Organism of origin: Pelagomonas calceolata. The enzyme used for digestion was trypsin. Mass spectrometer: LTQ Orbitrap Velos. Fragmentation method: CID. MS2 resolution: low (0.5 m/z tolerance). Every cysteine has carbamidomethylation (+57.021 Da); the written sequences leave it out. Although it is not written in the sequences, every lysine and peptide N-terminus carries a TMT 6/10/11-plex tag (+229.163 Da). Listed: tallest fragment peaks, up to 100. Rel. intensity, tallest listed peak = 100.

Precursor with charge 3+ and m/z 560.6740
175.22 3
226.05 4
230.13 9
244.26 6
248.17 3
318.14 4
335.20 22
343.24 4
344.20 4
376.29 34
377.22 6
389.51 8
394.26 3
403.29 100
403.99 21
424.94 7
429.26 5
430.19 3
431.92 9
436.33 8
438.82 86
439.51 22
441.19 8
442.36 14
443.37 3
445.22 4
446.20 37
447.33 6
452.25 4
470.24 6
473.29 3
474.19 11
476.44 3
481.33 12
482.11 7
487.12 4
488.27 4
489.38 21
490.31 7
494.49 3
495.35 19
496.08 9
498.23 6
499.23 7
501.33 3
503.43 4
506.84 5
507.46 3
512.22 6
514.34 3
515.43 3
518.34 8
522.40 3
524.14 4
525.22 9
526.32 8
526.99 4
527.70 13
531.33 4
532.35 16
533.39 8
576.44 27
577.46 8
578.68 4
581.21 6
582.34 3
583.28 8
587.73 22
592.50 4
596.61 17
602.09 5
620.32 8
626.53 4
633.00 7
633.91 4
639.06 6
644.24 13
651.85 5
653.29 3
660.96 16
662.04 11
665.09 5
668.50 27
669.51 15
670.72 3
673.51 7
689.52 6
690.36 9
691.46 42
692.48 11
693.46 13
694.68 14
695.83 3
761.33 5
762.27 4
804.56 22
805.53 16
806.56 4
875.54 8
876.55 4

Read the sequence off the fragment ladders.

Taking the precursor at m/z 560.6740 with its charge of 3+, we get a neutral mass of 1679.000 Da.

y ladder, starting at 19.018 for water plus a proton, read from the C-terminus:
y1 376.29: +357.27 = K(+229.16)
y2 489.38: +113.09 = L/I
y3 576.44: +87.06 = S
y4 691.46: +115.02 = D
y5 804.56: +113.10 = L/I
y6 875.54: +70.98 = A
Delta mass, final y ion to intact peptide (MH+): 804.47 = an unread stretch

b series, N-terminal residue first, counted from a proton (1.007):
b1 343.24: +342.23 = L/I with the terminal +229.16
b2 442.36: +99.12 = V
b4 668.50: +226.14 = maybe E + P, or L/I + L/I; order not shown

Between the cleavages of b 668.50 and y 875.54, by the precursor mass: 136.97 = H

Sequence with mass gaps: LV<gap 226.14>HALDSLK. Leu and Ile weigh the same, so both are written L.

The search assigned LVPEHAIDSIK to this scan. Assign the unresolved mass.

226.14 = PE (calculated 226.095)
Whole peptide: calculated 1679.002 Da, measured 1679.000.

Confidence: 0.99
What each peak is:
* 343.24 = b1+
* 376.29 = y1+
* 377.22 = y1+ isotope
* 442.36 = b2+
* 443.37 = b2+ isotope
* 489.38 = y2+
* 490.31 = y2+ isotope
* 495.35 = b7++
* 506.84 = y7++
* 576.44 = y3+
* 577.46 = y3+ isotope
* 596.61 = b9++
* 668.50 = b4+
* 691.46 = y4+
* 692.48 = y4+ isotope
* 804.56 = y5+
* 875.54 = y6+